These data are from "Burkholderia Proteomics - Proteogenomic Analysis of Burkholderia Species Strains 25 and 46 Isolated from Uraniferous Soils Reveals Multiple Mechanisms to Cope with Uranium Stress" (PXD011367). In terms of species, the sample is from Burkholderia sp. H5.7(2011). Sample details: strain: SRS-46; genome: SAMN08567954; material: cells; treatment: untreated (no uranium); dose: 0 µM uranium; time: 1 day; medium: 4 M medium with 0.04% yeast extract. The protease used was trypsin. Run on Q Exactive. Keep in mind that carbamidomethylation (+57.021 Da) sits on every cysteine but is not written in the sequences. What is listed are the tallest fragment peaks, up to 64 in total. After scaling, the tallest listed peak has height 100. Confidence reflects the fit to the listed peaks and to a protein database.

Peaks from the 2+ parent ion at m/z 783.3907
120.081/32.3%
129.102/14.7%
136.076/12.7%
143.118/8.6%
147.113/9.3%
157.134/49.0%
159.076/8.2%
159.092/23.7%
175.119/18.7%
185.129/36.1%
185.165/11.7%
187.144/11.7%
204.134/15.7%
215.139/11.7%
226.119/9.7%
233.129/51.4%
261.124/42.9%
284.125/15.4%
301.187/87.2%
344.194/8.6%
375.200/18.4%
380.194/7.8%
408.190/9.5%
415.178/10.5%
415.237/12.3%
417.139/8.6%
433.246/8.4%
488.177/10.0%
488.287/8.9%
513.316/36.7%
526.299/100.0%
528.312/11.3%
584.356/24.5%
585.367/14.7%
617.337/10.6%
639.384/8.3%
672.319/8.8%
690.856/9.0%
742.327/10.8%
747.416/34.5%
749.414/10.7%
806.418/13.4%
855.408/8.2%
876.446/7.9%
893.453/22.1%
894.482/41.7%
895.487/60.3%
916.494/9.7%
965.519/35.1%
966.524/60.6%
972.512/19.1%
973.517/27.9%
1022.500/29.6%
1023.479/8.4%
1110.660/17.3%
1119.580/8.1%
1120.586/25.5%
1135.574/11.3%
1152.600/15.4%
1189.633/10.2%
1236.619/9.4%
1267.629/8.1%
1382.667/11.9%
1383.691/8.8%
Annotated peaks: F immonium at 120.081, y1-18 at 129.102, Y immonium at 136.076, y1 at 147.113, a2 at 159.076, y2 at 204.134, int PGA at 226.119, b3 at 284.125, y3 at 301.187, int PGAPG at 380.194, int PYF at 408.190, y6 at 526.299, y7 at 639.384, y10 at 972.512, y11 at 1119.580
Match: DAPYFGFEIPGAPGK
Estimated probability: 99%
Elemental formula: C75H104N16O21 | Calculated mass: 1564.7562 Da | Mass error: +6.8 ppm | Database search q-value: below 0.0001 | Order not fixed by the main ion series: D1-P3, G6-E8, P10-A12